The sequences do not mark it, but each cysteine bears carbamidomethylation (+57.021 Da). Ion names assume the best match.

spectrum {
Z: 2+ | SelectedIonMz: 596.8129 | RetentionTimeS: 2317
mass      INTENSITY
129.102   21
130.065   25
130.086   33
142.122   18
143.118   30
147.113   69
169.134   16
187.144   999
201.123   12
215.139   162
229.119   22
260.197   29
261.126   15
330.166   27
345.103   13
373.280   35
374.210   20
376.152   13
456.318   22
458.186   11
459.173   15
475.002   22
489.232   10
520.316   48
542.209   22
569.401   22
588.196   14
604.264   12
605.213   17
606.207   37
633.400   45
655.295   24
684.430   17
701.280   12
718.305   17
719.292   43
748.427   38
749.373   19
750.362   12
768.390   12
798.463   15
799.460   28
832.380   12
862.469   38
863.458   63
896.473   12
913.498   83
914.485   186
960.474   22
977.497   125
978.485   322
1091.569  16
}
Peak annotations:
y(1)	147.11
y(2)	260.20
y(3)	373.28
y(4)	520.32
y(5)	633.40
y(6)	748.43
y(7)	863.46
y(8)	978.49
y(9)	1091.57
b(2)	215.14
b(3)	330.17
y(1)-H2O	129.10
y(1)-NH3	130.09
y(4)-CH4SO	456.32
y(5)-CH4SO	569.40
y(6)-CH4SO	684.43
y(7)-CH4SO	799.46
y(8)-CH4SO	914.49
y(8)-H2O	960.47
b(5)-H2O	542.21
b(6)-H2O	655.30
a(2)	187.14
int LD-CO	201.12
int LD	229.12
int IM(+15.99)	261.13
int IM(+15.99)L	374.21
int DIM(+15.99)	376.15
int LDN(+0.98)D	459.17
Best hit: TLDN(+0.98)DIM(+15.99)LIK
Chance of being right: 98%
Modifications: deamidation on N4 and oxidation on M7 | Calculated mass: 1191.6057 Da | Cleavages seen: 9 of 9 | Residues whose order the peaks leave open: none

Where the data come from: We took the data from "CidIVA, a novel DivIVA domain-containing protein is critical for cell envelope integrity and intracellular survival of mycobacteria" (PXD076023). The sample: organism: Mycobacterium smegmatis; material: cell lysate immunoprecipitate; treatment: anti-FLAG pull-down; time: 12 h growth. For digestion, trypsin was used. Acquired on orbitrap with HCD.